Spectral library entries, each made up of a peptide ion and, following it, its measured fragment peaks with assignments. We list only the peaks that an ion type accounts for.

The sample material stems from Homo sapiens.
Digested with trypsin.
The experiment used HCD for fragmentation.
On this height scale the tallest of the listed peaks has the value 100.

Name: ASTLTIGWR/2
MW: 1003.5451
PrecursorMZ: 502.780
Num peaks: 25
131.082 13 a2
158.093 6 y1-17
159.076 8 b2
159.092 4 immonium W
175.119 23 y1
187.144 33 internal TL-28
197.128 12 internal TL-18
215.139 17 internal TL
216.114 5 internal GW-28
242.114 36 b3-18
244.108 10 internal GW
260.125 5 b3
344.171 4 y2-17
355.199 9 b4-18
361.197 6 y2
373.208 100 b4
401.193 14 y3-17
414.739 9 y7-18^2
418.220 61 y3
514.278 5 y4-17
531.304 40 y4
632.351 92 y5
745.437 31 y6
846.484 16 y7
933.515 5 y8
Match probability: 0.99

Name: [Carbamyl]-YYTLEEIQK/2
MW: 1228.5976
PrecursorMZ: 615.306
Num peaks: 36
101.071 4 immonium Q
102.055 3 immonium E
129.102 16 y1-18
130.086 7 y1-17
136.076 100 immonium Y
147.113 10 y1
179.081 47 a1
187.144 5 internal TL-28
197.128 3 internal TL-18
207.076 25 b1
215.140 6 internal TL
237.123 3 internal YT-28
242.149 4 internal IQ
243.134 4 internal LE
257.161 6 y2-18
258.144 14 y2-17
259.093 6 internal EE
265.118 3 internal YT
275.171 12 y2
326.172 2 internal TLE-18
344.182 3 internal TLE
354.168 2 internal LEE-18
370.139 7 b2
372.176 10 internal LEE
388.255 9 y3
453.176 7 b3-18
471.188 2 b3
473.223 8 internal TLEE
499.289 3 y4-18
517.297 7 y4
628.329 3 y5-18
646.342 15 y5
759.424 12 y6
860.474 18 y7
1005.534 3 y8-18
1023.533 9 y8
Match probability: 0.99

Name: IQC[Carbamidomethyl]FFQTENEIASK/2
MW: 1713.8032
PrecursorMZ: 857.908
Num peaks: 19
120.081 31 immonium F
129.102 48 y1-18
130.086 9 y1-17
147.112 13 y1
225.123 40 b2-17
234.145 35 y2
242.150 100 b2
244.091 11 internal EN
276.134 9 internal FQ
280.111 55 internal C[Carbamidomethyl]F-28
305.183 46 y3
308.107 29 internal C[Carbamidomethyl]F
402.180 39 b3
418.266 25 y4
455.173 13 internal C[Carbamidomethyl]FF
661.361 10 y6
891.443 41 y8
1166.564 24 y10
1313.622 10 y11
Match probability: 0.99

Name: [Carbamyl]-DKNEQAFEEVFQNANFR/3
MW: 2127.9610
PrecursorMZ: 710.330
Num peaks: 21
259.092 14 internal EE
276.133 10 internal FQ
322.187 11 y2
375.201 12 internal VFQ
406.161 9 internal FEE
436.230 15 y3
507.270 22 y4
621.310 70 y5
658.276 9 b5
712.292 8 b6-17
729.320 23 b6
732.341 22 y6-17
749.368 66 y6
879.411 13 y7-17
896.436 100 y7
995.505 20 y8
1005.417 16 b8
1124.549 14 y9
1134.473 22 b9
1233.529 8 b10
1253.591 11 y10
Match probability: 0.99

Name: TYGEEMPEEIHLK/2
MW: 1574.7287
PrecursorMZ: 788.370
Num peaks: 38
102.056 3 immonium E
110.072 9 immonium H
129.102 16 y1-18
130.086 3 y1-17
136.076 24 immonium Y
147.113 9 y1
159.077 2 internal GE-28
187.072 18 internal GE
193.097 8 internal YG-28
221.092 5 internal YG
223.155 7 internal IH-28
227.103 7 internal PE
237.124 100 a2
251.151 25 internal IH
259.093 5 internal EE
260.197 6 y2
265.119 21 b2
298.103 2 internal GEE-18
304.129 2 b3-18
316.113 15 internal GEE
322.140 11 b3
350.135 5 internal YGE
356.146 15 internal PEE
364.234 2 internal IHL
380.195 2 internal EIH
397.257 32 y3
469.230 5 internal PEEI
487.188 3 internal EEMP
510.342 7 y4
562.214 3 b5-18
606.287 17 internal PEEIH
639.382 5 y5
719.377 14 internal PEEIHL
768.419 2 y6
865.479 39 y7
996.520 8 y8
1125.565 2 y9
1311.619 8 y11
Match probability: 0.99